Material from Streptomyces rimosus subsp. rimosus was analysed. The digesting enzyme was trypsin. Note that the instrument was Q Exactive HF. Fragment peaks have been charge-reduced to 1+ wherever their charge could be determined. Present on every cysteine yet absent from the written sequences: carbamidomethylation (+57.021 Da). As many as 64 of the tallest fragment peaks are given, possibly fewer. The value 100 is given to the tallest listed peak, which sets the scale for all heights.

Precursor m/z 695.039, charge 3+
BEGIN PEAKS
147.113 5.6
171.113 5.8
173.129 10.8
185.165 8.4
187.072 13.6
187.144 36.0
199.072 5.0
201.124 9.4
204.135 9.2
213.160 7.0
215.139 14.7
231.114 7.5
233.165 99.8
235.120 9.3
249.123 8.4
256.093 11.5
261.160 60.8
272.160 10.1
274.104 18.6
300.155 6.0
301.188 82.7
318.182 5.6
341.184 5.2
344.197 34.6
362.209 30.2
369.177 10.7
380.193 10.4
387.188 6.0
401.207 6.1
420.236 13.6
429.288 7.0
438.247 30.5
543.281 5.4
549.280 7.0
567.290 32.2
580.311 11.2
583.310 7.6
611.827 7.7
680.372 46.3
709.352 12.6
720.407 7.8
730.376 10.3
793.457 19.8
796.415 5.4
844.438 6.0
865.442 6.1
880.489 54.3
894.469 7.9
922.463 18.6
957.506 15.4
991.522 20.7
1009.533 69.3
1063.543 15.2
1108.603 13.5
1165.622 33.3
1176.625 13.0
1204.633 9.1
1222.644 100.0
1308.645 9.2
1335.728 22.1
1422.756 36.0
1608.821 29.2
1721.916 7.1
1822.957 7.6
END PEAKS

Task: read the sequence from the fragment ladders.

In neutral form, the 3+ precursor at m/z 695.039 has a mass of 2082.095 Da.

Stepping through the y ions from the C-terminus, beginning from water plus a proton (19.018):
y1 147.113: +128.095 = K
y2 204.135: +57.022 = G
y3 301.188: +97.053 = P
y4 438.247: +137.059 = H
y5 567.290: +129.043 = E
y6 680.372: +113.082 = L/I
y7 793.457: +113.085 = L/I
y8 880.489: +87.032 = S
y9 1009.533: +129.044 = E
y10 1108.603: +99.070 = V
y11 1165.622: +57.019 = G
y12 1222.644: +57.022 = G
y13 1335.728: +113.084 = L/I
y14 1422.756: +87.028 = S
y(n) 1608.821: +186.065 = a mass that would fit W, or A + D, or E + G
y(n) 1721.916: +113.095 = L/I
y(n) 1822.957: +101.041 = T
From the end of the y ladder to the whole peptide (MH+): 260.15 = a mass that would fit F + L/I

b series from the N-terminal end, starting value H+ (1.007):
b2 261.160: +260.153 = a mass that would fit F + L/I
b3 362.209: +101.049 = T

Combined: [gap 260.153]TL[gap 186.065]SLGGVESLLEHPGK. These steps give only the mass of each gap. Any L could be I.

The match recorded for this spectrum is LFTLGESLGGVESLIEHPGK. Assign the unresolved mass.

LF accounts for the 260.153 gap (calc. 260.152).
GE accounts for the 186.065 gap (calc. 186.064).
The peptide's calculated mass is 2082.100 Da.

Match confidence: 99%
Peak identities:
147.113	y1
171.113	LG internal
173.129	SL-CO internal
187.072	GE internal
187.144	TL-CO internal
201.124	SL internal
204.135	y2
215.139	TL internal
231.114	FT-H2O internal
233.165	a2
235.120	HP internal
249.123	FT internal
256.093	GES-H2O internal
261.160	b2
272.160	TLG internal
274.104	GES internal
300.155	LGE internal
301.188	y3
344.197	b3-H2O
362.209	b3
380.193	IEH internal
387.188	LGES internal
401.207	TLGE internal
420.236	y4-H2O
438.247	y4
549.280	y5-H2O
567.290	y5
583.310	y11++
611.827	y12++
680.372	y6
730.376	b7-H2O
793.457	y7
880.489	y8
957.506	b10-H2O
991.522	y9-H2O
1009.533	y9
1108.603	y10
1165.622	y11
1204.633	y12-H2O
1222.644	y12
1335.728	y13
1422.756	y14
1608.821	y16
1721.916	y17
1822.957	y18